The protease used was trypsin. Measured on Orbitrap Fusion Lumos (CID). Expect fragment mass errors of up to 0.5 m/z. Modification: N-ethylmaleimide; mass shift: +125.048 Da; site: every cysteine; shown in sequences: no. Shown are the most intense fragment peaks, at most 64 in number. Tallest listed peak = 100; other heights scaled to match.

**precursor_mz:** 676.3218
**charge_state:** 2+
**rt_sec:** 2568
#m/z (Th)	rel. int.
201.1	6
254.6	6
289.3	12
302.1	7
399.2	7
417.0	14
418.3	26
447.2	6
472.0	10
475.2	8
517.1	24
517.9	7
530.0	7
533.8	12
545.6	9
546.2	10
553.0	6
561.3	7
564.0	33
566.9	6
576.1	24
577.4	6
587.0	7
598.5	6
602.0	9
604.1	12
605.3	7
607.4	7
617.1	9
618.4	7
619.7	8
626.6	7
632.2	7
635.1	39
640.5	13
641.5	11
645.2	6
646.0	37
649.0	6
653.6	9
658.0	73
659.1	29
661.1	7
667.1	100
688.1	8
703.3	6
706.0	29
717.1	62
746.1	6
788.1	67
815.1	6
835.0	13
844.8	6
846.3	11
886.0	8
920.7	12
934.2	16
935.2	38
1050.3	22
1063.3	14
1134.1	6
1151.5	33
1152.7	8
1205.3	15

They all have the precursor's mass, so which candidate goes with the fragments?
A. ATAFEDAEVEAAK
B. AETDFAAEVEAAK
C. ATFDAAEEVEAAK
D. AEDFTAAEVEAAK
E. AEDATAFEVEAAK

B
The counts of b and y ions that match are 14 for A, 22 for B, 13 for C, 18 for D and 14 for E.

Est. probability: 99%
Fragment ions:
* 302.1 = b3
* 417.0 = b4
* 517.1 = y5
* 517.9 = y5 isotope
* 546.2 = b5-H2O
* 564.0 = b5
* 576.1 = y11++
* 617.1 = b6-H2O
* 635.1 = b6
* 640.5 = y12++
* 646.0 = y6
* 667.1 = prec-H2O++
* 688.1 = b7-H2O
* 706.0 = b7
* 717.1 = y7
* 788.1 = y8
* 835.0 = b8
* 934.2 = b9
* 935.2 = y9
* 1050.3 = y10
* 1063.3 = b10
* 1151.5 = y11
* 1205.3 = b12